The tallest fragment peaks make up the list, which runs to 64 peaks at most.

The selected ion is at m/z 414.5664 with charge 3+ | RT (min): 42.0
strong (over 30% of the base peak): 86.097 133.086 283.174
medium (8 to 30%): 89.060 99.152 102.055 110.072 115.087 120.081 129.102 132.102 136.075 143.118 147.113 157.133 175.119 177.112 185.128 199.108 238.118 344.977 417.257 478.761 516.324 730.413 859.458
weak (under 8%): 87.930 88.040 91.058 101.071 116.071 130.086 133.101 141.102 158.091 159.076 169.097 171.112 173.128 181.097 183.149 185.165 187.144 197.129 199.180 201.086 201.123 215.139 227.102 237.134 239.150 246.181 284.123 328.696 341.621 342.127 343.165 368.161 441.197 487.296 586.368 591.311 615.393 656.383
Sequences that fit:
1. ALTPEDVVNKR, very high
Mods: none
Chemical formula: C53H92N16O18
Theoretical neutral mass: 1240.6776 Da
Precursor error: -0.1 ppm
Explained intensity: 38%
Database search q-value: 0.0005
Order not shown by the fragments: A1-L2, N9-K10
Peaks accounted for:
86.097  L/I immonium
88.040  D immonium
102.055  E immonium
157.133  a2
158.091  y1-NH3
175.119  y1
185.128  b2
342.127  internal-PED
417.257  y3
441.197  internal-PEDV
478.761  y8++
516.324  y4
615.393  y5
730.413  y6
859.458  y7

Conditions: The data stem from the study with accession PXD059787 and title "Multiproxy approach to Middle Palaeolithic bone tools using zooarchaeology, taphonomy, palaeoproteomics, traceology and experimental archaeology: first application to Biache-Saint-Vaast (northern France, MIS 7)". Proteins were proteolysed with trypsin. The technique used to fragment the peptides was HCD.